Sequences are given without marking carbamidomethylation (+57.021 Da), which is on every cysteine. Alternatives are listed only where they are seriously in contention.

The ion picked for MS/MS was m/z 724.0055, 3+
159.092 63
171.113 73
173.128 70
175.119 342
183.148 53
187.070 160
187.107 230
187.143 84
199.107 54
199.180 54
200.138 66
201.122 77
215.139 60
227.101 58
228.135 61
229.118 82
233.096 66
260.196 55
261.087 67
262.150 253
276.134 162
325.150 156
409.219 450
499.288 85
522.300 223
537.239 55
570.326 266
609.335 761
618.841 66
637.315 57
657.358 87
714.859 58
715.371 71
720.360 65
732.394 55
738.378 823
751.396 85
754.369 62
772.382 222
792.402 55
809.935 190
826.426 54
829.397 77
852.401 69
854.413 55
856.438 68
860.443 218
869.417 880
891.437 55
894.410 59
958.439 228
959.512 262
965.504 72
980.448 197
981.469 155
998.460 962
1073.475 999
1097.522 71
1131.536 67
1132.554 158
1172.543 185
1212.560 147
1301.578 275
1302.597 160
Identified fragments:
175.119,y1
262.150,y2
409.219,y3
522.300,y4
609.335,y5
738.378,y6
869.417,y7
998.460,y8
1097.522,y9
1212.560,y10
499.288,b5
570.326,b6
657.358,b7
772.382,b8
829.397,b9
958.439,b10
1073.475,b11
537.239,b11++
1172.543,b12
1301.578,b13
720.360,y6-H2O
852.401,y7-NH3
980.448,y8-H2O
754.369,b8-H2O
173.128,internal SL-CO
187.070,internal DA
201.122,internal SL
229.118,internal LD
Proposed peptide: KLDAAASDGEDVEMESLFSR, very strong, 99%
PTMs: none | Monoisotopic mass: 2168.9896 Da | Error: +2.3 ppm | Intensity explained: 71% | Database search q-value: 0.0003 | Measured neutral mass: 2168.995 Da

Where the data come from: The sample was digested using trypsin. The peptides were measured on Q Exactive HF.